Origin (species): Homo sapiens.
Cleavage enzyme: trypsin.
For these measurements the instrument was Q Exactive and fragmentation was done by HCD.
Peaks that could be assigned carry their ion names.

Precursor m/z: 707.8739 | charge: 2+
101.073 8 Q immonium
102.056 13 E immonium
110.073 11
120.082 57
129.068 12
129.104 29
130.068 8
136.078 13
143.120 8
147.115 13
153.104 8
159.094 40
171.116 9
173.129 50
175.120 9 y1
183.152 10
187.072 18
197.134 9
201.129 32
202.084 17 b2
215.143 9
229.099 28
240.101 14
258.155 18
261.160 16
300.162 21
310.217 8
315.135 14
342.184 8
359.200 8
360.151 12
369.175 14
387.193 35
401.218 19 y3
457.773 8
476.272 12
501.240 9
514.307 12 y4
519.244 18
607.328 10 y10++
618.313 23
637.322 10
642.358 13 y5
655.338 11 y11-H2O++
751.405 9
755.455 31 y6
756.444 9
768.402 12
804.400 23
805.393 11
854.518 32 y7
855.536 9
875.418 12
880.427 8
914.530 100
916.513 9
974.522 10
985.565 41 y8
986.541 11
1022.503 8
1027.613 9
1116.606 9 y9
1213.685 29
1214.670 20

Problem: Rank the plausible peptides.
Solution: SNPMMVLQLPER [confident, 99%]

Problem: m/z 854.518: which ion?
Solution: The signal at m/z 854.518 is annotated y7: the last 7 residues (VLQLPER), charge 1+.

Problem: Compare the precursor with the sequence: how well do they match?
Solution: From the calculated m/z, 707.8627, an error of +15.8 ppm follows.

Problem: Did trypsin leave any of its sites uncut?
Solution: Missed cleavages: none.